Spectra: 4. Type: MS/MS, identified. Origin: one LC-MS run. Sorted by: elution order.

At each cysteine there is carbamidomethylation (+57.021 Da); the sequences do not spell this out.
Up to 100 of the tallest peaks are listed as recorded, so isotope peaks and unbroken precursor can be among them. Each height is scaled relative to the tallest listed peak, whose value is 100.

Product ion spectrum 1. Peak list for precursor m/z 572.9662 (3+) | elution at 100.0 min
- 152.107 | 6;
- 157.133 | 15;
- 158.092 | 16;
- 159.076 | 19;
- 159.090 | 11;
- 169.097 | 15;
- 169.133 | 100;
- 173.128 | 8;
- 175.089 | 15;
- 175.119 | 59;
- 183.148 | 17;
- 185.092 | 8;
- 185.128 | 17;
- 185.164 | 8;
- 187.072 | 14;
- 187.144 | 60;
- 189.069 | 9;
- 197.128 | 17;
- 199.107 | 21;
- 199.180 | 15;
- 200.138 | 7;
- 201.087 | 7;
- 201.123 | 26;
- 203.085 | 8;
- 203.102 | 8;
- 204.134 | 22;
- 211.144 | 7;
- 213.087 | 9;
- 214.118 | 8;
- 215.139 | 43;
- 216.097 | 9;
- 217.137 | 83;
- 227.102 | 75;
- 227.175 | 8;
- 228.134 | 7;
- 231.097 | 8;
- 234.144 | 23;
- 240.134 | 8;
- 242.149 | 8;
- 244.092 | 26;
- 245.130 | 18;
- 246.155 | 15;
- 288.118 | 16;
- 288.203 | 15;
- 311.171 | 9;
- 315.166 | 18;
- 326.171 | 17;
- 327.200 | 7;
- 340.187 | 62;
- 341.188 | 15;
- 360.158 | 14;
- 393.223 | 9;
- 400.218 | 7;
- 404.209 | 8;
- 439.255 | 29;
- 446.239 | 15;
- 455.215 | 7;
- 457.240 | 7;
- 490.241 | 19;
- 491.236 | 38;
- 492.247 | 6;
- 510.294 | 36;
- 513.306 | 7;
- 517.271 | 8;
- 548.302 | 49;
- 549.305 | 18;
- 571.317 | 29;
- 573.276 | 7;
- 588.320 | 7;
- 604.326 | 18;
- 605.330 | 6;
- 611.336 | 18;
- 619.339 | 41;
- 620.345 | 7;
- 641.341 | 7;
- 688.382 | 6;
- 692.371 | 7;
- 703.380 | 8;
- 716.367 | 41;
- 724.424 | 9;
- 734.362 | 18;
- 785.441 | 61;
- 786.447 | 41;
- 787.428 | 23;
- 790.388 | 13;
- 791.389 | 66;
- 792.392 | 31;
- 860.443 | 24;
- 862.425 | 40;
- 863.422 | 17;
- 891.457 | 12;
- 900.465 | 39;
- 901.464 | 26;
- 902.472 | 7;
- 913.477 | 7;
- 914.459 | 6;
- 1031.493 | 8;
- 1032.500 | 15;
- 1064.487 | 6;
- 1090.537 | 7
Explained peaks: y9 791.39; int(PEI) 340.19; a2 187.14; y6 548.30; b2 215.14; y7 619.34; y10 862.43; int(PEIVA) 510.29; y9 isotope 792.39; int(PEIV) 439.26; int(AGD) 244.09; y2 234.14; int(GSGL) 315.17; y6 isotope 549.31; y8 734.36; y10 isotope 863.42; b2-H2O 197.13; int(PEI) isotope 341.19; b7 724.42; int(AGS) 216.10; y7 isotope 620.35
Proposed sequence: ITPEIVAMAGDAGSGLSK
Chance of being right: 99%
Formula: C73H125N19O26S
Calculated monoisotopic mass: 1715.8764 Da
Order not shown by the fragments: I1-T2, P3-A7, G13-L16, S17-K18

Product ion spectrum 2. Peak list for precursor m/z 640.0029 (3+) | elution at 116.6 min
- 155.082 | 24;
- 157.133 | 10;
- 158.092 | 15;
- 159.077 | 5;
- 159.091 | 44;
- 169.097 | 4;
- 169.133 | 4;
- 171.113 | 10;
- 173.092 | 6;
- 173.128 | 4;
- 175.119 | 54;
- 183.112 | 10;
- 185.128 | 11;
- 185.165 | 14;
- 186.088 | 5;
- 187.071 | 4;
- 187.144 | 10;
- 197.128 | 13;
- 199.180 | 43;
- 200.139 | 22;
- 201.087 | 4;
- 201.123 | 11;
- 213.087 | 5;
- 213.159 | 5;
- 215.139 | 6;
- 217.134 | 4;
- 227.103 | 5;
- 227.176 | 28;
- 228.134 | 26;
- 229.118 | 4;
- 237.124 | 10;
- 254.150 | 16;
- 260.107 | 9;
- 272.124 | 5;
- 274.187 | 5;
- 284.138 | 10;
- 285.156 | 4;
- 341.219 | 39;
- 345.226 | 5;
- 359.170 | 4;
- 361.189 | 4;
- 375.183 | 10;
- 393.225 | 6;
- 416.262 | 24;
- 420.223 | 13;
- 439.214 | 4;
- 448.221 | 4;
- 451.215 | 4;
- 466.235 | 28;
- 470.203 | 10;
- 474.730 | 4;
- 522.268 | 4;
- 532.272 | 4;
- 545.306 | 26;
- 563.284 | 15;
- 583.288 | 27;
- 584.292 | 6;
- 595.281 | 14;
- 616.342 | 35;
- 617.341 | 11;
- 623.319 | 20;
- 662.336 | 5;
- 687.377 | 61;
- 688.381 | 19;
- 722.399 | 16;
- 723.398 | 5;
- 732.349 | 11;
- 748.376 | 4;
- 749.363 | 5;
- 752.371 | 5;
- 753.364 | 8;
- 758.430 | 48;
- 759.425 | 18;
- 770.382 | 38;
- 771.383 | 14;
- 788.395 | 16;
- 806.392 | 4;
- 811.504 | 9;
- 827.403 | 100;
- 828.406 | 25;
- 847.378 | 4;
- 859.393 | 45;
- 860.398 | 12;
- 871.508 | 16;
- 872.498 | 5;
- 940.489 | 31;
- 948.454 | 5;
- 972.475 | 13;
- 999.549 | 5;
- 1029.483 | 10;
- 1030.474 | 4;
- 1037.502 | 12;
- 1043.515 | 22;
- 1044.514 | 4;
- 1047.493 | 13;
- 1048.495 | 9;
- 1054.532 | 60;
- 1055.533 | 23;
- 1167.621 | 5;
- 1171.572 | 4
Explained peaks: y7 687.38; y1 175.12; b7-H2O 770.38; y6 616.34; b5-NH3 583.29; y5 545.31; y4 416.26; y7 isotope 688.38; y9 871.51; b7 788.40; y1-NH3 158.09; b7-H2O isotope 771.38; b9 1047.49; y6 isotope 617.34; b9-H2O 1029.48; b4-NH3 470.20; b9 isotope 1048.50; b5-NH3 isotope 584.29; y2 274.19; y3 345.23; int(AAE) 272.12; y10 999.55; int(PFN) 359.17
Proposed sequence: QPFNLSTMQLAAAEAAVR
Chance of being right: 90%
Formula: C83H136N24O26S
Calculated monoisotopic mass: 1916.9778 Da
Order not shown by the fragments: Q1-T7, L10-A11
Likely co-fragmented peptide: ILNLGFTEAFR [z=2] - b2 227.18; b3 341.22; y3 393.23; y4 522.27; y5 623.32; y7 827.40; y8 940.49; y9 1054.53; y10 1167.62

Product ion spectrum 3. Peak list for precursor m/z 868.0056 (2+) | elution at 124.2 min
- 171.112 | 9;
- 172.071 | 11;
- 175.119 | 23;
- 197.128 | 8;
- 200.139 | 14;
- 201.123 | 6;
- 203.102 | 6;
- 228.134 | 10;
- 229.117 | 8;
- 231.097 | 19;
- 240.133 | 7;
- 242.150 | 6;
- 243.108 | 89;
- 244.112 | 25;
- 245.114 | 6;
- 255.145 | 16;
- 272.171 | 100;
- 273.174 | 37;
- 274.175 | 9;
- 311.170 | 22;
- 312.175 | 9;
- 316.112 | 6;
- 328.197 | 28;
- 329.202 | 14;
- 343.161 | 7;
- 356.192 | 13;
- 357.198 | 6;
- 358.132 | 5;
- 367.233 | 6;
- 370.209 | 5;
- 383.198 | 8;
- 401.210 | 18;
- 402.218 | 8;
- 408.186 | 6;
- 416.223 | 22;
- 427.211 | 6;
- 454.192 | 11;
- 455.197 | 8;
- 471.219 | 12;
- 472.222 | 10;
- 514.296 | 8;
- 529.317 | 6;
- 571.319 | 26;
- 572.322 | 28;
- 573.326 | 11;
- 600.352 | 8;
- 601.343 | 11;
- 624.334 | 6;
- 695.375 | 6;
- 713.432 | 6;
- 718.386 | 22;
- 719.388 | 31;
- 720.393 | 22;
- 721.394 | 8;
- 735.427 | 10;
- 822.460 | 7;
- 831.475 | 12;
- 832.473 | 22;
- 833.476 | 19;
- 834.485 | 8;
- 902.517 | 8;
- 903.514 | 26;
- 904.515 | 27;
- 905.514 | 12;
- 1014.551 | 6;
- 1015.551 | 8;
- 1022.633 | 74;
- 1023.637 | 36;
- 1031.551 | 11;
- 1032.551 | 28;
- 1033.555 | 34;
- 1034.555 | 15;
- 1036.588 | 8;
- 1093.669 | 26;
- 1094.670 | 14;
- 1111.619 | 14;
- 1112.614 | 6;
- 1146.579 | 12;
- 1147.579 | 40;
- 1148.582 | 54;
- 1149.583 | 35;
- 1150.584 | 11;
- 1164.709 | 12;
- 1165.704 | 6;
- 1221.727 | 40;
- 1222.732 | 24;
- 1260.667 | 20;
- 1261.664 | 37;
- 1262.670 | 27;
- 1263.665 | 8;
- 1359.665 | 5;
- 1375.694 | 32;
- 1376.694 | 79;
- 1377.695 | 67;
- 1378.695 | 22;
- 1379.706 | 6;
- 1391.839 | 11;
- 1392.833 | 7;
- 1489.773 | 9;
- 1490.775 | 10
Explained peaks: y10 1022.63; y13 1221.73; y10 isotope 1023.64; b6 571.32; y11 1093.67; y13 isotope 1222.73; y1 175.12; y4 416.22; b2 231.10; b4 401.21; y11 isotope 1094.67; y12 1164.71; y15 1391.84; int(GLG) 228.13; b5 514.30; y6 600.35; b4 isotope 402.22; b4-H2O 383.20; y15 isotope 1392.83; int(AAP) 240.13; b7-H2O 624.33; b8-H2O 695.38; a2 203.10; y7 713.43; y12 isotope 1165.70; y5 529.32
Proposed sequence: TELGLGAAPVLLALPGSR
Chance of being right: 99%
Formula: C78H135N21O23
Calculated monoisotopic mass: 1734.0040 Da
Order not shown by the fragments: T1-E2, P9-L11, P15-S17
Likely co-fragmented peptide: AVALGAQHILLGDAEIVAAGGQENMTLSPHAAALR [z=4] - b2 171.11; b3 242.15; y7 735.43; y8 822.46; y10 1036.59

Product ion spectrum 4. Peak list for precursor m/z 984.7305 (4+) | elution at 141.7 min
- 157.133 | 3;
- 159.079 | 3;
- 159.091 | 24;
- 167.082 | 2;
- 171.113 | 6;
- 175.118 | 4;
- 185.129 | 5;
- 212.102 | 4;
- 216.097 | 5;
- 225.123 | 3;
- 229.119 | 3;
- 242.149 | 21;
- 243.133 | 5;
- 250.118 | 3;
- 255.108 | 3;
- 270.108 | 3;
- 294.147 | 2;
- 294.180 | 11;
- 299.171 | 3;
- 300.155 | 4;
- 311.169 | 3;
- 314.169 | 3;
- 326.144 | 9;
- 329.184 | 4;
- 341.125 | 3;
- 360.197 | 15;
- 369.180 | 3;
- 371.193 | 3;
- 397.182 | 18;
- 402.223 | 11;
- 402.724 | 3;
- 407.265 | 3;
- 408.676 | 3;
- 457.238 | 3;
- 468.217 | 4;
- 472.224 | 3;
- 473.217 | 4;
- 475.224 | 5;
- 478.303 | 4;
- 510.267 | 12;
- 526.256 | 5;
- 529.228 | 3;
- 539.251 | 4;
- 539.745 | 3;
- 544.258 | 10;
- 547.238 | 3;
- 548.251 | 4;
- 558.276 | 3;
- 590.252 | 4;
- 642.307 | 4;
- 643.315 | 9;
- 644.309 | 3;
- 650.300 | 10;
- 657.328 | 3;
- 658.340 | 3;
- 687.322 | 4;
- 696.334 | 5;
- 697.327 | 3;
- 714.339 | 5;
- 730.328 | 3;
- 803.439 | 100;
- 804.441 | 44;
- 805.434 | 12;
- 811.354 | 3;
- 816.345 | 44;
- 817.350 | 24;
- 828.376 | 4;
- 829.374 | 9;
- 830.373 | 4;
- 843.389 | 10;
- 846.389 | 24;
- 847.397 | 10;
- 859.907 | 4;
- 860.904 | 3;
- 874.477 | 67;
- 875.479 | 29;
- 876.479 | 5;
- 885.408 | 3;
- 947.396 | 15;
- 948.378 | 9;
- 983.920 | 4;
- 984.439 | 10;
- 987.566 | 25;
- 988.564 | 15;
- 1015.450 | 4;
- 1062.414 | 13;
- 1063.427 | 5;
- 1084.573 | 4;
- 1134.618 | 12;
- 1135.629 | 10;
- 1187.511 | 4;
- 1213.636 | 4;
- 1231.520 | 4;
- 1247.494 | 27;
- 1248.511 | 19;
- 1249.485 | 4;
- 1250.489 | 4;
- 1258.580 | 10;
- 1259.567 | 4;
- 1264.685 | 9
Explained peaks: y7 803.44; y8 874.48; y7 isotope 804.44; y8 isotope 875.48; y9 987.57; b8 846.39; imm. W 159.09; b2 242.15; int(APNN) 397.18; y9 isotope 988.56; int(PNNAL) 510.27; y10 1134.62; y2 294.18; y7(2+) 402.22; b8 isotope 847.40; y10 isotope 1135.63; b8-NH3 829.37; int(PNN) 326.14; int(AV) 171.11; int(AL) 185.13; int(QS) 216.10; b7-H2O 714.34; y8 2nd isotope 876.48; b5-H2O 526.26; b3 329.18; b11-NH3 1187.51; b8-H2O 828.38; int(NP) 212.10; int(AVE) 300.16; y4 478.30; b8-NH3 isotope 830.37; int(ALN) 299.17; b4 457.24; int(AL-CO) 157.13; int(AAVE) 371.19; y3 407.27; y7(2+) isotope 402.72; int(VE) 229.12; int(PCTI) 472.22; int(EAL) 314.17; b3-H2O 311.17; b2-NH3 225.12
Proposed sequence: IQSQSTSNPCTISQWAAVEALNGTQEFLAPNNALFK
Chance of being right: 90%
Formula: C172H267N47O57S
Calculated monoisotopic mass: 3934.9160 Da
Order not shown by the fragments: I1-Q2, S5-N8, P9-E26, P30-N32, F35-K36

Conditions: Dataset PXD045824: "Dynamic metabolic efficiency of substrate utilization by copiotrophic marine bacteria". The study covers Alteromonas macleodii and Ruegeria pomeroyi DSS-3. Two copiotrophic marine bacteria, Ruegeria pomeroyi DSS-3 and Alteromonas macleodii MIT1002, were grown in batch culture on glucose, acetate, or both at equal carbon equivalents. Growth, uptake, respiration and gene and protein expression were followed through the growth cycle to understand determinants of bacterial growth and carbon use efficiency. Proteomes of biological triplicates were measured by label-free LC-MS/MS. Experimental condition: strain: DSS-3; material: cells; medium: acetate. The proteins underwent trypsin digestion. The data come from Orbitrap Fusion.